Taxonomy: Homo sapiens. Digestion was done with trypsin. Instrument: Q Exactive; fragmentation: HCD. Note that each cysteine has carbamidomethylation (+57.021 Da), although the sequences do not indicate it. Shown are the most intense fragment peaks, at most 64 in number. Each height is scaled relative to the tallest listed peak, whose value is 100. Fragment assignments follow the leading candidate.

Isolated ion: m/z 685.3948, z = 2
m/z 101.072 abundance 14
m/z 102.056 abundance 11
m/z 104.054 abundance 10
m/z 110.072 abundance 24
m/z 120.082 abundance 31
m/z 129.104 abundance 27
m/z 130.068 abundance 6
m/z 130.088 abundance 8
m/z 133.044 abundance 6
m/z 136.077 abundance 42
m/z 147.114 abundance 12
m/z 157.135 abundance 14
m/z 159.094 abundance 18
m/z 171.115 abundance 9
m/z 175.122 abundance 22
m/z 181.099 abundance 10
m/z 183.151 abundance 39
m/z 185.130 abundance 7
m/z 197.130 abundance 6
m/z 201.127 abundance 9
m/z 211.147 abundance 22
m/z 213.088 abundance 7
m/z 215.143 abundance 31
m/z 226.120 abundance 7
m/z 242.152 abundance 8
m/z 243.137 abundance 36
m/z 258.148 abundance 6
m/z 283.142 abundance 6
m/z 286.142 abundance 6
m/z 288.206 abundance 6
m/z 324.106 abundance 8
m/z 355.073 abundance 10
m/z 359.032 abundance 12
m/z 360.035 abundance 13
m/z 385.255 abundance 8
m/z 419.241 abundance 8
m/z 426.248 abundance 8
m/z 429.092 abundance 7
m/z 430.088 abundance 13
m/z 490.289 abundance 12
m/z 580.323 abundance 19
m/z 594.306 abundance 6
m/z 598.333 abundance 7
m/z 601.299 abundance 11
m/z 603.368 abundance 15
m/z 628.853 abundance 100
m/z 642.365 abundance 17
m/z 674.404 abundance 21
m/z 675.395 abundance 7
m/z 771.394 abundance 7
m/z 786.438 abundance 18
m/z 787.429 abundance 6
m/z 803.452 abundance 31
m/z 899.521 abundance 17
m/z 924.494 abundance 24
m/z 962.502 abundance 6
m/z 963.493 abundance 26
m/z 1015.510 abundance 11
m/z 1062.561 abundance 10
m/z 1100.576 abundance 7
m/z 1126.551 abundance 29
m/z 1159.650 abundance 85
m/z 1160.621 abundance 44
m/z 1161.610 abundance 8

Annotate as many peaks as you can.
175.12 y1 +R | 288.21 y2 +L | 385.26 y3 +P | 786.44 y6 +CQL | 899.52 y7 +I | 1159.65 y9 +PY | 580.32 y9++ | 628.85 y10++ +P | 211.15 b2 +LP | 183.15 a2 | 101.07 immonium Q | 133.04 immonium C(cam) | 136.08 immonium Y

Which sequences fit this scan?
LPPYICQLPLR
Confidence: 0.99

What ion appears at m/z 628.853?
The ion observed at m/z 628.853 is y10++. It represents the last 10 residues (PPYICQLPLR), charge 2+.

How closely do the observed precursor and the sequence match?
Theoretical m/z = 685.3867, thus error = +11.9 ppm.